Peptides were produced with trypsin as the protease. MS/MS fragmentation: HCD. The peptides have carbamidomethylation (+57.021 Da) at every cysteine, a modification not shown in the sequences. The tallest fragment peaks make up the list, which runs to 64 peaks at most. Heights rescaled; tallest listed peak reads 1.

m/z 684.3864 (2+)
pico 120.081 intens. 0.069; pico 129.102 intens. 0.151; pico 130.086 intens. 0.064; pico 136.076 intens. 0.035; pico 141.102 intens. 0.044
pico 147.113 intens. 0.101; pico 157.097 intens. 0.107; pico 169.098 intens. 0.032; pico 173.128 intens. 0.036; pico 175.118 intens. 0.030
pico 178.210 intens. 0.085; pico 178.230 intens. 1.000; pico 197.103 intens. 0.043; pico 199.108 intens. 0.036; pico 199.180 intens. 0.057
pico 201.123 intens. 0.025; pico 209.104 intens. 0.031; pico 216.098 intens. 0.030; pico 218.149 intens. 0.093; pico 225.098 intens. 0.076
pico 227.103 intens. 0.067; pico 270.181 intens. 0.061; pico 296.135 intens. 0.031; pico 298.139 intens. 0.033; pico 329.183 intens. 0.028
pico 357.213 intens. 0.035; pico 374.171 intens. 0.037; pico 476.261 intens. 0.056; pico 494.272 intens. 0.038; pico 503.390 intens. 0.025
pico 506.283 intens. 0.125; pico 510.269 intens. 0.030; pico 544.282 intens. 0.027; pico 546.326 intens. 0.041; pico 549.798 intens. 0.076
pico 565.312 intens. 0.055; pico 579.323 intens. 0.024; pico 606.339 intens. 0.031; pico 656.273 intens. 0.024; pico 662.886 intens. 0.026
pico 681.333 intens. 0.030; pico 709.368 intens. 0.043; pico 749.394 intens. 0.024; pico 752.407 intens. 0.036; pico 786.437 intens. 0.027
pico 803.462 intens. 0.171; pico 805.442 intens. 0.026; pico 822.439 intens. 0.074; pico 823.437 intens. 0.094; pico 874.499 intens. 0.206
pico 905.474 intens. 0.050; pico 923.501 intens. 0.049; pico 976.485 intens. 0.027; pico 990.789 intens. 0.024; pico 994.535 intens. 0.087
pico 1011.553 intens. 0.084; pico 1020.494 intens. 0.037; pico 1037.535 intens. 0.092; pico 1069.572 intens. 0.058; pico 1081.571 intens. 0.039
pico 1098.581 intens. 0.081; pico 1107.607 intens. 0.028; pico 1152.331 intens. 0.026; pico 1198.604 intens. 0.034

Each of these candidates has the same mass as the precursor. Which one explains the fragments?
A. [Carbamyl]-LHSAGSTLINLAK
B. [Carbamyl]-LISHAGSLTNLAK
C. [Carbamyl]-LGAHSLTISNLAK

The answer is [Carbamyl]-LISHAGSLTNLAK, option B.

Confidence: 0.85
Peak annotations:
y(1) +K	147.113
y(2) +A	218.149
y(5) +TNL	546.326
y(8) +GSL	803.462
y(9) +A	874.499
y(10) +H	1011.553
y(10)(2+)	506.283
y(11) +S	1098.581
y(11)(2+)	549.798
y(12)(2+) +I	606.339
b(1) +[Carbamyl]-L	157.097
b(2) +I	270.181
b(3) +S	357.213
b(4) +H	494.272
b(5) +A	565.312
b(7) +GS	709.368
b(8) +L	822.439
b(9) +T	923.501
b(10) +N	1037.535
y(1)-NH3	130.086
y(2)-NH3	201.123
y(8)-NH3	786.437
y(10)-NH3	994.535
y(11)-NH3	1081.571
b(4)-H2O	476.261
b(9)-H2O	905.474
b(10)-H2O(2+)	510.269
a(1)	129.102
internal-SH-CO	197.103
internal-HA	209.104
internal-TN	216.098
internal-SH	225.098
internal-SHA	296.135
internal-LTN	329.183